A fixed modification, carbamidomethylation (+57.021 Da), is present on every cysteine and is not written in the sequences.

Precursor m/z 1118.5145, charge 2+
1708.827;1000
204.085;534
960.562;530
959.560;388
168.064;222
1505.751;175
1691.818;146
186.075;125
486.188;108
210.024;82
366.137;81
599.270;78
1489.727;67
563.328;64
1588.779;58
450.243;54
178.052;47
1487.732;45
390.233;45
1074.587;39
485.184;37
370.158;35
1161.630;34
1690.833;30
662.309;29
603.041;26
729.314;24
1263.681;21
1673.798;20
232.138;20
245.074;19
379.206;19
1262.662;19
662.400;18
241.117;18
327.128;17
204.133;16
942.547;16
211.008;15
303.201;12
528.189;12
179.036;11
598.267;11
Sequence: EN[Glycan:HexNAc2Hex2]TSDPSLVIAFGR
Estimated probability: 90%
PTMs: an N-glycan of composition HexNAc2Hex2 on N2
Formula: C93H150N20O43
Intensity explained: 65%
From protein: Lysosome-associated membrane glycoprotein 1 (LAMP1, P11279)
Residues: 83-96
Taxon: Homo sapiens
Measured neutral mass: 2235.014 Da
Order not shown by the fragments: E1-N2, P6-L8, G13-R14
Peaks accounted for: 232.14 -> y2; 379.21 -> y3; 450.24 -> y4; 563.33 -> y5; 662.40 -> y6; 959.56 -> y9; 1074.59 -> y10; 1161.63 -> y11; 1262.66 -> y12; 327.13 -> b3-H2O; 168.06 -> HexNAc-2H2O oxonium; 186.08 -> HexNAc-H2O oxonium; 204.09 -> HexNAc oxonium; 366.14 -> HexHexNAc oxonium; 528.19 -> Hex2HexNAc oxonium; 1505.75 -> Y0; 1708.83 -> Y1

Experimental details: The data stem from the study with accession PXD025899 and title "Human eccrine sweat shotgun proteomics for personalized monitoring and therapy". The sample was taken from Homo sapiens. The protease here was trypsin. What were the spectra measured on? Q Exactive Plus. The peak lists were processed by MaxQuant, which moves fragments of known charge to their 1+ m/z.